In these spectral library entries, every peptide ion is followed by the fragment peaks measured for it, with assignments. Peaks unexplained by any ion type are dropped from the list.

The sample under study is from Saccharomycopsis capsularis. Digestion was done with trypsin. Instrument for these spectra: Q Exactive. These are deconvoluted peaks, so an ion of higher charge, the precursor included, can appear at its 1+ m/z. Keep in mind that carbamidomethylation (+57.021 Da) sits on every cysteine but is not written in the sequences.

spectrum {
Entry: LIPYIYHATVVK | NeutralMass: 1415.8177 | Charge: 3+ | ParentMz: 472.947
n	m/e	Height	Annotation
1	110.07	338	imm H
2	129.10	337	y1-H2O
3	130.09	263	y1-NH3
4	136.08	437	imm Y
5	147.11	345	y1
6	173.13	75	y3++
7	199.18	1000	a2
8	201.12	65	TV internal
9	209.10	102	HA internal
10	215.14	50	y4-NH3++
11	227.17	154	b2
12	233.13	708	PY-CO internal
13	246.18	134	y2
14	249.16	140	YI-CO internal
15	261.12	570	PY internal
16	277.15	54	YI internal
17	301.13	98	YH internal
18	372.16	33	YHA internal
19	374.21	151	IPY internal
20	414.21	51	IYH internal
21	446.29	86	y4
22	517.33	111	y5
23	654.39	209	y6
24	674.32	125	PYIYH internal
25	745.36	58	PYIYHA internal
26	817.45	314	y7
27	930.53	166	y8
28	1093.59	141	y9
29	1190.65	171	y10
}
Chance of being right: 0.99